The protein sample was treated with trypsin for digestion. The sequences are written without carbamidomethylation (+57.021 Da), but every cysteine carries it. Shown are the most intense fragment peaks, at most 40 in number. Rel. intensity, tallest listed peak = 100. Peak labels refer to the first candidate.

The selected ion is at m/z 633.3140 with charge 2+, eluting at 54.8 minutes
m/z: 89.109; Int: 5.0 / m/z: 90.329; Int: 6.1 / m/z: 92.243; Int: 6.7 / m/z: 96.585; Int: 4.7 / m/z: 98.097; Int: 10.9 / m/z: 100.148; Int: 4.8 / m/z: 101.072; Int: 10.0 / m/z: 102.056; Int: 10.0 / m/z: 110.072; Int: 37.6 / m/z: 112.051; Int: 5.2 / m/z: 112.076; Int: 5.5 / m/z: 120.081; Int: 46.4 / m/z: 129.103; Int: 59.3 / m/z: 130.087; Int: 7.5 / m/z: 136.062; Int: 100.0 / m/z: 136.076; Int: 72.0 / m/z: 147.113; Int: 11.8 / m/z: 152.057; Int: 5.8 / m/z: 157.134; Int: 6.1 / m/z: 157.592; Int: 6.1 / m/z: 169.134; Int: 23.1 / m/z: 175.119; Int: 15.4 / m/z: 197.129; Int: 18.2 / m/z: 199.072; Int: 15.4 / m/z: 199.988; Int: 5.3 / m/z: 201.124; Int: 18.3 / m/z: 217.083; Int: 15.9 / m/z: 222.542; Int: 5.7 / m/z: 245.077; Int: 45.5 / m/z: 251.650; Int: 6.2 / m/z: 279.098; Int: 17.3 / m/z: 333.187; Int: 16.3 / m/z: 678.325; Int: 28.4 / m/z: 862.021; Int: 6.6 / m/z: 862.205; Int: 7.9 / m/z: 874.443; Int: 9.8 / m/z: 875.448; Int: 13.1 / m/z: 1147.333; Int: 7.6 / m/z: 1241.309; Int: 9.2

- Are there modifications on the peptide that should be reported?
  No, none.

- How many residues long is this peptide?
  A total of 11 residues.

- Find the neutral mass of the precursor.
  A neutral mass of 1264.613 Da follows from (m/z − 1.00728) × 2.

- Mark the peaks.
  175.119 → y_1+
333.187 → y_3+
678.325 → y_6+
874.443 → y_8+
279.098 → b_2+
136.076 → Imm-Y

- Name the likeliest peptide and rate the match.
  YDIPVVMDSAR
ID confidence: 0.99

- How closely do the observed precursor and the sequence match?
  The computed m/z is 633.3134; the error is therefore +1.0 ppm.

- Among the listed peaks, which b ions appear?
  b2.